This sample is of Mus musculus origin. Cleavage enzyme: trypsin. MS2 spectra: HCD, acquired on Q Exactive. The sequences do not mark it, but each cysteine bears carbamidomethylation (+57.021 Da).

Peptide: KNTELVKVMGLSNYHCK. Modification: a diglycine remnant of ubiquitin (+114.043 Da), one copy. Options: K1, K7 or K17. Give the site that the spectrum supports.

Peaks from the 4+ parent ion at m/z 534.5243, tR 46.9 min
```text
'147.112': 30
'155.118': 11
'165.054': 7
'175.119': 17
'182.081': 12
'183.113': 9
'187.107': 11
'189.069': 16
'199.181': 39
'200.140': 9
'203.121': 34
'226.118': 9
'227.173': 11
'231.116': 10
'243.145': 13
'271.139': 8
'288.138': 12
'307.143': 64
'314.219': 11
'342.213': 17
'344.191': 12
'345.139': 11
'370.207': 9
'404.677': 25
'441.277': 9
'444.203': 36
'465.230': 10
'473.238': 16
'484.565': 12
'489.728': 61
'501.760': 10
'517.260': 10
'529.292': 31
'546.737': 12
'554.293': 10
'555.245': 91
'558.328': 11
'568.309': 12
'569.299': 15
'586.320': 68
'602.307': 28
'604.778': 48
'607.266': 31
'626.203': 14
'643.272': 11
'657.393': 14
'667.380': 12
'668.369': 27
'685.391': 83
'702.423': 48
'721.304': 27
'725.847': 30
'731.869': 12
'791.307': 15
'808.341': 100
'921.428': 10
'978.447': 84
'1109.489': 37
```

Localization to K7 is in line with b5+ at 586.320, b6+ at 685.391 and y11++ at 725.847; localization to K1 is not. Agreement with y9++ at 555.245, y6+ at 808.341 and y8+ at 978.447 is found for K7 but not for K17. K7 is the modified position, so the peptide reads KNTELVK[GG]VMGLSNYHCK.

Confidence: 99%
Peak identities: 147.11 y1+; 189.07 internal MG; 203.12 internal VM-CO; 226.12 b2-NH3+; 231.12 internal VM; 243.15 b2+; 288.14 internal VMG; 307.14 y2+; 314.22 internal VK[GG]-CO; 342.21 internal VK[GG]; 344.19 b3+; 345.14 internal NTE; 404.68 y6++; 444.20 y3+; 473.24 b4+; 489.73 y8++; 517.26 y12+++; 546.74 y9-NH3++; 555.25 y9++; 558.33 a5+; 568.31 b5-H2O+; 569.30 b5-NH3+; 586.32 b5+; 604.78 y10++; 607.27 y4+; 657.39 a6+; 667.38 b6-H2O+; 668.37 b6-NH3+; 685.39 b6+; 721.30 y5+; 725.85 y11++; 791.31 y6-NH3+; 808.34 y6+; 921.43 y7+; 978.45 y8+; 1109.49 y9+